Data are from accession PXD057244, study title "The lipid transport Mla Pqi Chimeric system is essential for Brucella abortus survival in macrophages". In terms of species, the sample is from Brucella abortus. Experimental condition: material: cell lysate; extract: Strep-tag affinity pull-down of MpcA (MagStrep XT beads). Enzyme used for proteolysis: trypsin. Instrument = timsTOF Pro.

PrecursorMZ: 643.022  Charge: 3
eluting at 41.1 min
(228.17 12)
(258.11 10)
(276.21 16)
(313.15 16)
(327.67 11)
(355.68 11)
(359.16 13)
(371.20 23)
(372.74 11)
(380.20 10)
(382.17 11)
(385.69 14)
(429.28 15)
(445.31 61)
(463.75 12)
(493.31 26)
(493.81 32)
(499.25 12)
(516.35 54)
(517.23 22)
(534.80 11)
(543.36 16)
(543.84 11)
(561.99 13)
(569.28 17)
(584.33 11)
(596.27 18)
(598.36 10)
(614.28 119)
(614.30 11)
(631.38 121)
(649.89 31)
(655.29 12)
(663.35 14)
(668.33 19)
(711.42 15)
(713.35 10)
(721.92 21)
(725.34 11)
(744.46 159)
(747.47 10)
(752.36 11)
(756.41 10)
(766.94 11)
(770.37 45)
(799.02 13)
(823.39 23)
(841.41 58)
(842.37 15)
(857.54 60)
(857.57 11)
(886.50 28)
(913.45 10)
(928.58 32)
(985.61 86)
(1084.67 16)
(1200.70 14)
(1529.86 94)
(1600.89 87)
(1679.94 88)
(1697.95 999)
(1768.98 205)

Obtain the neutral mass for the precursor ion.
Evaluating 3 × (m/z − 1.00728) gives 1926.044 Da.

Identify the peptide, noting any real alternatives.
SAAPASGSVDVGAILDAAVKK
Certainty: 0.99

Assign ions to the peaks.
359.16 → int GSVD
372.74 → y7^2
380.20 → b5-H2O
429.28 → y8^2
445.31 → y4
493.31 → y10^2
499.25 → int PASGSV
516.35 → y5
631.38 → y6
649.89 → y13^2
744.46 → y7
857.54 → y8
928.58 → y9
985.61 → y10
1084.67 → y11
1529.86 → y16
1600.89 → y17
1679.94 → y18-H2O
1697.95 → y18
1768.98 → y19

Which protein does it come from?
DUF3597 domain-containing protein (BruAb2_0856, Q577D7), residues 41 to 61.

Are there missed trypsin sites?
Cleavage did not occur after K20; the total is 1.